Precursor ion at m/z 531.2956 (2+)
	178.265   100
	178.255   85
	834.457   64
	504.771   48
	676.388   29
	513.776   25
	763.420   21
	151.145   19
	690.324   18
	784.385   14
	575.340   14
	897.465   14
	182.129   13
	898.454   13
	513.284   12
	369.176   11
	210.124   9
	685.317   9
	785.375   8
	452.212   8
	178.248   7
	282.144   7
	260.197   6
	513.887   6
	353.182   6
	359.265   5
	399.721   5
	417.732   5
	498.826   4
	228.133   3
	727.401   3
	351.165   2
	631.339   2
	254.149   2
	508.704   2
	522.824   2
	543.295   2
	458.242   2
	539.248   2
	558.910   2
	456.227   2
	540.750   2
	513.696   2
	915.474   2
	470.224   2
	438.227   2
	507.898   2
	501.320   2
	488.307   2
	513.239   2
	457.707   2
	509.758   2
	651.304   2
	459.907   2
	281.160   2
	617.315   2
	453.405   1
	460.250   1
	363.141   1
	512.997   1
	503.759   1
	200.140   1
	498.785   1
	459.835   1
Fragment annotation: [(260.197, "y2 +LK"), (359.265, "y3 +V"), (488.307, "y4 +E"), (575.340, "y5 +S"), (676.388, "y6 +T"), (763.420, "y7 +S"), (834.457, "y8 +A"), (417.732, "y8²⁺"), (228.133, "b2 +QV"), (915.474, "b9"), (210.124, "b2-H2O"), (281.160, "b3-H2O"), (282.144, "b3-NH3"), (369.176, "b4-NH3"), (470.224, "b5-NH3"), (685.317, "b7-H2O"), (784.385, "b8-H2O"), (897.465, "b9-H2O"), (898.454, "b9-NH3"), (200.140, "a2")]
Potential peptides:
1. QVASTSEVLK: 0.99
Modifications: none | Molecular formula: C45H80N12O17 | Error: +0.2 ppm | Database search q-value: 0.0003 | Protein match: von Willebrand factor (VWF, P04275) | Location: 1353-1362 | Neutral mass: 1060.577 Da

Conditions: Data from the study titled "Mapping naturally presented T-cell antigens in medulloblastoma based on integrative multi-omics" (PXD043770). The sample derives from Homo sapiens. Sample details: material: brain tumor tissue; clinical group: medulloblastoma; extract: HLA class I immunoprecipitation (W6/32). No protease digestion was performed before the peptides were measured. Precursors were fragmented using CID; instrument: Orbitrap Fusion Lumos.